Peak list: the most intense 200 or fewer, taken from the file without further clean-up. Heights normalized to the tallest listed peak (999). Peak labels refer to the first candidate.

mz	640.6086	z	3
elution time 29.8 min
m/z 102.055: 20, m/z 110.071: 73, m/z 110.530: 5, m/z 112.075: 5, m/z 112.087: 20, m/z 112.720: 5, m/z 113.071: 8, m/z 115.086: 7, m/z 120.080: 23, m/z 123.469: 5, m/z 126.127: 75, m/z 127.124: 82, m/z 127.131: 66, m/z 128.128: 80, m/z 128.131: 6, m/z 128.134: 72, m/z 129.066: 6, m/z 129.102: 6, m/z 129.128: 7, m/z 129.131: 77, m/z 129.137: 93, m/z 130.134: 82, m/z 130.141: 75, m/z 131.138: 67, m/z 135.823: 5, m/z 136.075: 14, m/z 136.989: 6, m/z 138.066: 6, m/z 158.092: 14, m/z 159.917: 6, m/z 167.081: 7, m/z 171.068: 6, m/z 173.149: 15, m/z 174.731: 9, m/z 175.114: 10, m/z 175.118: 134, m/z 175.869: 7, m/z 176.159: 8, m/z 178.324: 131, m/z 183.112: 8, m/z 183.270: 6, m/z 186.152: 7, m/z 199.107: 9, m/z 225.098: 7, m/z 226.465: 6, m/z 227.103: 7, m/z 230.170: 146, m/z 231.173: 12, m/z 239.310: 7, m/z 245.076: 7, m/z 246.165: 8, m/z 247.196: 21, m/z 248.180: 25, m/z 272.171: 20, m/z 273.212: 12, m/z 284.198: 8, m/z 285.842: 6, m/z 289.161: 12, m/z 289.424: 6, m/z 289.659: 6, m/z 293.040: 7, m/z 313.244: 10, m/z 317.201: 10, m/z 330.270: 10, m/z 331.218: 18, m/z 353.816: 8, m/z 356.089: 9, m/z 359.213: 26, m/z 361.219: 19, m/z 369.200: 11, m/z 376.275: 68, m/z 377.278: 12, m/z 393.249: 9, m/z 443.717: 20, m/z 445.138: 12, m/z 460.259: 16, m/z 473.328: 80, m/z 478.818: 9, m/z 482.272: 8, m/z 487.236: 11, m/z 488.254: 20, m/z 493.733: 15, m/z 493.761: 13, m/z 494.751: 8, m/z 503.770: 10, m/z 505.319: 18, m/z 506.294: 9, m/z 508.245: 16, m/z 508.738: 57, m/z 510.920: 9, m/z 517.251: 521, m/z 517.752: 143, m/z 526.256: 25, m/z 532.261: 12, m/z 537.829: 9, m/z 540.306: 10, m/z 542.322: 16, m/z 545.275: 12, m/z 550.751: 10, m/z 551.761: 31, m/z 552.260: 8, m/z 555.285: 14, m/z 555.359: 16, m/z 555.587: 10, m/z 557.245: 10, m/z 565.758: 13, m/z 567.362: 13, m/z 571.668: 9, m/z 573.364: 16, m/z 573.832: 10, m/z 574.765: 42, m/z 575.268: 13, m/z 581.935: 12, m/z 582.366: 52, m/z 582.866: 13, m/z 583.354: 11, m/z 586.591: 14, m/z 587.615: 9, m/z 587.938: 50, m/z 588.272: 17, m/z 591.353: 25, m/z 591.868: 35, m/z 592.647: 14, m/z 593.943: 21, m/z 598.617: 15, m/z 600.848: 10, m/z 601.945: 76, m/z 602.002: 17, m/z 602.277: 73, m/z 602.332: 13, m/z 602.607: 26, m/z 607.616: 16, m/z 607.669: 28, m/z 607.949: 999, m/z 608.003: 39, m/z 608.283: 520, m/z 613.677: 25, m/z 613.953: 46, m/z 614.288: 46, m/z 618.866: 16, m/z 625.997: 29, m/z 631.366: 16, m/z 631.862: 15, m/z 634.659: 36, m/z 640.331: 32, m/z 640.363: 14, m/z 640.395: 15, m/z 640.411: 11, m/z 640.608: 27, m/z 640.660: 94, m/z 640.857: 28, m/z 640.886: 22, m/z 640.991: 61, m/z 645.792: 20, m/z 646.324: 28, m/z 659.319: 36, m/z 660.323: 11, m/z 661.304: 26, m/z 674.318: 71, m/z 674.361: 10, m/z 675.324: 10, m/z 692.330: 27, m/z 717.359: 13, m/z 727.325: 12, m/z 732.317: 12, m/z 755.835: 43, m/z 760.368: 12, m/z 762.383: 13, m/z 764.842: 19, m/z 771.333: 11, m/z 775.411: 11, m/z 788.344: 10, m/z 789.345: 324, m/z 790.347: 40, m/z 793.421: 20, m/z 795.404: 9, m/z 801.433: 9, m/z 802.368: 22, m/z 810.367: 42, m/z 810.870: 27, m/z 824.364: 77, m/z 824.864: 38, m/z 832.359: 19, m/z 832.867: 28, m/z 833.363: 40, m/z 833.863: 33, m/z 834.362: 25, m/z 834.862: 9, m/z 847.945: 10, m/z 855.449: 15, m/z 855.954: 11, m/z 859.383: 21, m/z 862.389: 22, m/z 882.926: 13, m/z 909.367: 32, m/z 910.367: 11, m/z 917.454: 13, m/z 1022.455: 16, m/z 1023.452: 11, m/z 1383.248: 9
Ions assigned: 175.118 y1, 369.200 y3, 532.261 y4, 661.304 y5, 359.213 b1, 488.254 b2, 545.275 b3, 674.318 b4, 789.345 b5, 158.092 y1-NH3, 443.717 y7-H3PO4++, 517.251 y8-H3PO4++, 574.765 y9-H3PO4++, 732.317 y12-H3PO4++, 771.333 b5-H2O, 645.792 b9-H3PO4++, 727.325 b10-H3PO4++, 755.835 b11-H3PO4++, 824.364 b12-H3PO4++, 331.218 a1, 460.259 a2, 646.324 a4, 607.949 precursor-H3PO4+++, 640.608 precursor+++, 245.076 int ED, 102.055 Imm-E, 110.071 Imm-H, 112.087 Imm-R-NH3, 120.080 Imm-F, 136.075 Imm-Y, 230.170 cleaved tag, 126.127 reporter ion, 127.124 reporter ion, 127.131 reporter ion, 128.128 reporter ion, 128.131 reporter ion, 128.134 reporter ion, 129.128 reporter ion, 129.131 reporter ion, 129.137 reporter ion, 130.134 reporter ion, 130.141 reporter ion, 131.138 reporter ion, 231.173 cleaved tag 13C, 517.752 y8-H3PO4++ 13C, 575.268 y9-H3PO4++ 13C, 608.283 precursor-H3PO4+++ 13C, 675.324 b4 13C, 790.347 b5 13C, 824.864 b12-H3PO4++ 13C
What it could be:
#1 [+229.1629]-EEGEDFS[+79.9663]REYGHR (99%)
PTMs: a TMT 6/10/11-plex tag on the N-terminus and phosphorylation on S7
Precursor mass error: -0.5 ppm
Explained intensity: 61%
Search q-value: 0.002
Protein: Histidine rich calcium binding protein (Hrc, G5E8J6)
Protein positions: 75-87
Residues whose order the peaks leave open: F6-R8, G11-H12

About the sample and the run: Species: Mus musculus. Sample conditions: strain: C57BL/6J; material: quadriceps muscle; extract: TiO2 phosphopeptide enrichment (acetyl-lysine flow-through); sex: female; mixed groups: young, aged, aged + Corylin, pooled reference. The peptides come from proteins digested with trypsin. Data acquired on Orbitrap Fusion Lumos.